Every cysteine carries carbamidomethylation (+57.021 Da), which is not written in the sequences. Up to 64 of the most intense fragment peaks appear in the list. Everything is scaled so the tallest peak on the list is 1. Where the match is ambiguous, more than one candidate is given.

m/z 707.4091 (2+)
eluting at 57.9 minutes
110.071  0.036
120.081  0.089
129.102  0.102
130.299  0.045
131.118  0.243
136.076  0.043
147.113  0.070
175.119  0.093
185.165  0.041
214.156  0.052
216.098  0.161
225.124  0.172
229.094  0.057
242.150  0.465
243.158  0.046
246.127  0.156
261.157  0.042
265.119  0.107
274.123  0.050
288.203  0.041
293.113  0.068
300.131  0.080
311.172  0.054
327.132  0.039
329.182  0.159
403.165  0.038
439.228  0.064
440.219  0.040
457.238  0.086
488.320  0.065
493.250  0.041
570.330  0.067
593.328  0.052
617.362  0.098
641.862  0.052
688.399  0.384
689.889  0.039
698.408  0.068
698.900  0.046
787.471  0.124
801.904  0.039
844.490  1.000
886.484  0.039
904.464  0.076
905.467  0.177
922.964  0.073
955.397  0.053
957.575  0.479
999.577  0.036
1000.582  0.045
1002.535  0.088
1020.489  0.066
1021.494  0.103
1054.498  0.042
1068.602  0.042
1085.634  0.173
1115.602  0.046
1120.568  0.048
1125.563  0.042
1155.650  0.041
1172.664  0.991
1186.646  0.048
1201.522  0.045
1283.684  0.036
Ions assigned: 175.119 [y(1)]; 214.156 [a(2)]; 216.098 [QS internal]; 225.124 [b(2)-NH3]; 242.150 [b(2)]; 288.203 [y(2)]; 311.172 [b(3)-H2O]; 329.182 [b(3)]; 439.228 [b(4)-H2O]; 440.219 [b(4)-NH3]; 457.238 [b(4)]; 488.320 [y(4)]; 570.330 [b(5)]; 617.362 [y(5)]; 641.862 [y(12)-H2O++]; 688.399 [y(6)]; 698.408 [prec-H2O++]; 698.900 [prec-NH3++]; 787.471 [y(7)]; 844.490 [y(8)]; 957.575 [y(9)]; 1068.602 [y(10)-NH3]; 1085.634 [y(10)]; 1172.664 [y(11)]
Suggested sequence: LQSQLGVAETVLR
Probability correct: 0.99
Error: +3.5 ppm | Share of listed intensity explained: 65% | Bonds covered: 10 of 12 | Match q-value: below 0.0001 | Taxon: Mus musculus | Neutral mass: 1412.804 Da | Residues the ladder does not order: L1-Q2, T10-V11

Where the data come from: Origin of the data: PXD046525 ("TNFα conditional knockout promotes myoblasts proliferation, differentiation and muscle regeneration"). The material is from Mus musculus. Recorded for this sample: material: primary myoblasts; genotype: floxed control (Tnf flox); time: 2 days differentiation; extract: cytoplasmic protein fraction. Protease used: trypsin. Mass spectrometer: Orbitrap Exploris 480. Fragmentation method: HCD.